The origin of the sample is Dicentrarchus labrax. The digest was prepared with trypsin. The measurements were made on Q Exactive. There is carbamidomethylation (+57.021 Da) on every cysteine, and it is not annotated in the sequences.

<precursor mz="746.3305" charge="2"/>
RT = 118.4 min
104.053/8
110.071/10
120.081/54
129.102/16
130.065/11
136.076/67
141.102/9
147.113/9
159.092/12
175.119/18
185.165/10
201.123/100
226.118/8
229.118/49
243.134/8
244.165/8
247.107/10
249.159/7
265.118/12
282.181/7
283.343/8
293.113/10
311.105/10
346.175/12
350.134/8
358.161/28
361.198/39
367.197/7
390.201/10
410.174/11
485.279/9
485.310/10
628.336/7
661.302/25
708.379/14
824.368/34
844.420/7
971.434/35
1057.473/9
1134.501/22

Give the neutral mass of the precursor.
1490.646 Da, calculated as (m/z − 1.00728) × 2.

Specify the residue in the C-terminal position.
Arginine, symbol R.

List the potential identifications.
DLEYFYGQDWR
Confidence: confident, 99%

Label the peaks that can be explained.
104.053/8 ?
110.071/10 ?
120.081/54 immonium F
129.102/16 ?
130.065/11 ?
136.076/67 immonium Y
141.102/9 ?
147.113/9 ?
159.092/12 immonium W
175.119/18 y1
185.165/10 ?
201.123/100 a2
226.118/8 ?
229.118/49 b2
243.134/8 int(LE)
244.165/8 ?
247.107/10 ?
249.159/7 ?
265.118/12 int(EY-CO)
282.181/7 ?
283.343/8 ?
293.113/10 int(EY)
311.105/10 ?
346.175/12 ?
350.134/8 ?
358.161/28 b3
361.198/39 y2
367.197/7 ?
390.201/10 ?
410.174/11 ?
485.279/9 ?
485.310/10 ?
628.336/7 ?
661.302/25 y5
708.379/14 ?
824.368/34 y6
844.420/7 ?
971.434/35 y7
1057.473/9 ?
1134.501/22 y8

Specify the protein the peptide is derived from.
Heme oxygenase (LOC127354161, A1YVV0), residues 98 to 108.

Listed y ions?
y1, y2, y5, y6, y7 and y8.

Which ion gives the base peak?
m/z 201.123 represents a2, namely the first 2 residues (DL), charge 1+, minus CO.